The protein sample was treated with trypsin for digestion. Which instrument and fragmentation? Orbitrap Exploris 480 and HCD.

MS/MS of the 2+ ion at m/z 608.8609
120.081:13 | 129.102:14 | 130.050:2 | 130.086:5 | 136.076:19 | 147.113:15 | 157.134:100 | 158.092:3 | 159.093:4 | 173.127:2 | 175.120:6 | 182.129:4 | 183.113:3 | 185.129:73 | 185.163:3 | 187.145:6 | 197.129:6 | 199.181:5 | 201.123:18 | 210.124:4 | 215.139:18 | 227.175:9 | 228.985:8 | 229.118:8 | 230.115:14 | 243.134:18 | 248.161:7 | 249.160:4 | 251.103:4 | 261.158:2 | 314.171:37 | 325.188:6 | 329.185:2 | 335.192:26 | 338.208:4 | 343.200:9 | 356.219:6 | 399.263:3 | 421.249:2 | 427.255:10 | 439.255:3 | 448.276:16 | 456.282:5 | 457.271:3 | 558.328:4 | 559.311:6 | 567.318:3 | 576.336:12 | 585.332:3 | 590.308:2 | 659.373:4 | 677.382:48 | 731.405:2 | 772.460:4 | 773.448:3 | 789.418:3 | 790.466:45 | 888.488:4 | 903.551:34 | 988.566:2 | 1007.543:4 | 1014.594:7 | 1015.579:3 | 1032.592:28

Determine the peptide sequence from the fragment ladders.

A precursor at m/z 608.8609 with charge 2+ means a neutral mass of 1215.707 Da.

y ladder, read from the C-terminal end, beginning with water plus a proton (19.018):
y1 147.113: +128.095 = K
y2 248.161: +101.048 = T
y3 335.192: +87.031 = S
y4 448.276: +113.084 = L/I
y5 576.336: +128.060 = Q
y6 677.382: +101.046 = T
y7 790.466: +113.084 = L/I
y8 903.551: +113.085 = L/I
y9 1032.592: +129.041 = E
Interval from the last y ion to the full peptide (MH+): 184.12 = a mass that would fit A + L/I

b series, N-terminal residue first, counted from a proton (1.007):
b2 185.129: +184.122 = a mass that would fit A + L/I
b3 314.171: +129.042 = E
b4 427.255: +113.084 = L/I

Putting the steps together: [184.122 Da]ELLTQLSTK. This is not a full sequence. Each L may be isoleucine.

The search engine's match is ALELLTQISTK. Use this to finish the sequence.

AL accounts for the 184.122 gap (calc. 184.121).
Whole peptide: calculated 1215.707 Da, measured 1215.707.

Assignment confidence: high
Interpreted peaks: 129.102 y1-H2O; 130.086 y1-NH3; 147.113 y1; 157.134 a2; 173.127 int(IS-CO); 183.113 int(IS-H2O); 185.129 b2; 187.145 int(LT-CO); 197.129 int(LT-H2O); 199.181 int(LL-CO); 201.123 int(IS); 215.139 int(LT); 227.175 int(LL); 230.115 int(TQ); 243.134 int(LE); 248.161 y2; 314.171 b3; 325.188 int(LTQ-H2O); 335.192 y3; 338.208 int(LEL-H2O); 343.200 int(LTQ); 356.219 int(LEL); 399.263 a4; 427.255 b4; 448.276 y4; 456.282 int(LLTQ); 558.328 y5-H2O; 559.311 y5-NH3; 576.336 y5; 659.373 y6-H2O; 677.382 y6; 772.460 y7-H2O; 790.466 y7; 903.551 y8; 1032.592 y9